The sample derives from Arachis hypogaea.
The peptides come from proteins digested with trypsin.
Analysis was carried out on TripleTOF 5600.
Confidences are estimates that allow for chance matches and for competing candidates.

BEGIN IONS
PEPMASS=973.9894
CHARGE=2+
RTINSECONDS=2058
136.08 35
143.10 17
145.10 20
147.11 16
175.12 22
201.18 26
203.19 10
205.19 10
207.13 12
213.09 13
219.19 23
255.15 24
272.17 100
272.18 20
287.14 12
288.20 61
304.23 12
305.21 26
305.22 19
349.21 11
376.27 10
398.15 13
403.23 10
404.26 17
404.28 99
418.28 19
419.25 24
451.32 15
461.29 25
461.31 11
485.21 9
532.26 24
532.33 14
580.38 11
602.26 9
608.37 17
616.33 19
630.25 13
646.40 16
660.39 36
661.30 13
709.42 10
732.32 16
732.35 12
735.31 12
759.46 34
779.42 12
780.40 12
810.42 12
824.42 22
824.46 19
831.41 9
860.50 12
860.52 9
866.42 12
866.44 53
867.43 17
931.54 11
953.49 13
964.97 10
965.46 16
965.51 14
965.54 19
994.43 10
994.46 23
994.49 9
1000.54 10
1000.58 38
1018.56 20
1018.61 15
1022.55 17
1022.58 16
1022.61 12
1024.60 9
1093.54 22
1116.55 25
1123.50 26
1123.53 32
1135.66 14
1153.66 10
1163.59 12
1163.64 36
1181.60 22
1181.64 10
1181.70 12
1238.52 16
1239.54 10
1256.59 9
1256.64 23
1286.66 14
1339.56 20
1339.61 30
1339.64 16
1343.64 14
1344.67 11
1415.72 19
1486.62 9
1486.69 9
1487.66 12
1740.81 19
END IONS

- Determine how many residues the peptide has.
  A total of 14 residues.

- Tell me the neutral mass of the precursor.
  1945.964 Da = 2 × (m/z − 1.00728).

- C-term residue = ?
  R, that is, arginine.

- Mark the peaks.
  175.12 [y1 +R] | 272.17 [y2 +P] | 532.26 [y4 +ME] | 661.30 [y5 +E] | 732.32 [y6 +A] | 831.41 [y7 +V] | 994.46 [y8 +Y] | 1123.50 [y9 +E] | 1238.52 [y10 +D] | 1339.61 [y11 +T] | 404.28 [b1 +[+304.2054]-V] | 461.31 [b2 +G] | 608.37 [b3 +F] | 709.42 [b4 +T] | 824.46 [b5 +D] | 953.49 [b6 +E] | 1116.55 [b7 +Y] | 1286.66 [b9 +VA] | 1415.72 [b10 +E] | 255.15 [y2-NH3] | 735.31 [y12-NH3^2] | 580.38 [a3] | 964.97 [parent-H2O^2] | 965.46 [parent-NH3^2] | 136.08 [Imm-Y]

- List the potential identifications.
  - [+304.2054]-VGFTDEYVAEMEPR | 0.99
Another precursor seems to contribute: [+304.2054]-NLQVTASYPDGQSYQVSYNVDLR/3 at m/z 974.50, with 288.20 [y2] | 860.52 [b5] | 866.44 [y7] | 965.51 [y8] | 1181.64 [b8]